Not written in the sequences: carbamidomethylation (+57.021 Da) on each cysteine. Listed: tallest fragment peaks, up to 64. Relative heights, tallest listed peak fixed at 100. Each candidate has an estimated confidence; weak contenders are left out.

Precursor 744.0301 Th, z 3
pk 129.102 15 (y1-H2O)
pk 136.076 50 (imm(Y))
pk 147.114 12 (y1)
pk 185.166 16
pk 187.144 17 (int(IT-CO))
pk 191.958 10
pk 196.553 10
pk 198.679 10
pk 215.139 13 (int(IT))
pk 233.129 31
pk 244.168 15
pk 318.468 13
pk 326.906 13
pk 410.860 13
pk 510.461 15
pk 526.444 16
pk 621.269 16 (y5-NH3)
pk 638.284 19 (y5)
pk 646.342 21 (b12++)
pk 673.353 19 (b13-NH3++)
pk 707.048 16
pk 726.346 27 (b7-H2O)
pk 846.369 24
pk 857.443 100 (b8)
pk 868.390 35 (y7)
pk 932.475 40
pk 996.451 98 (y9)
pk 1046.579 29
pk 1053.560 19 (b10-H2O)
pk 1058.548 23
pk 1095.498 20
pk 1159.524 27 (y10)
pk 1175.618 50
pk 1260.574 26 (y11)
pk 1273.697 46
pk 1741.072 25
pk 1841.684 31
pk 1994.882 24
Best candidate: KEGNDISIITYGAMVQESM(ox)K
Probability: 90%
Competing matches: n/a
Precursor mass error: +1.2 ppm; Bonds covered: 8 of 19; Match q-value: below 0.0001; Precursor neutral mass: 2229.068 Da; Residues whose order the peaks leave open: K1-I8, M14-V15, Q16-M19

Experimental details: The sample was obtained from Staphylococcus aureus. The study asks how Staphylococcus aureus maintains population fitness in stationary phase after growth with excess glucose, proposing that acetate-induced protein damage triggers ClpXP-dependent cell death by degrading antioxidant capacity. Proteomes of a clpP mutant and wild type were compared in stationary phase, with three biological replicates per group. The protease used was trypsin. Instrument = Orbitrap Fusion Lumos.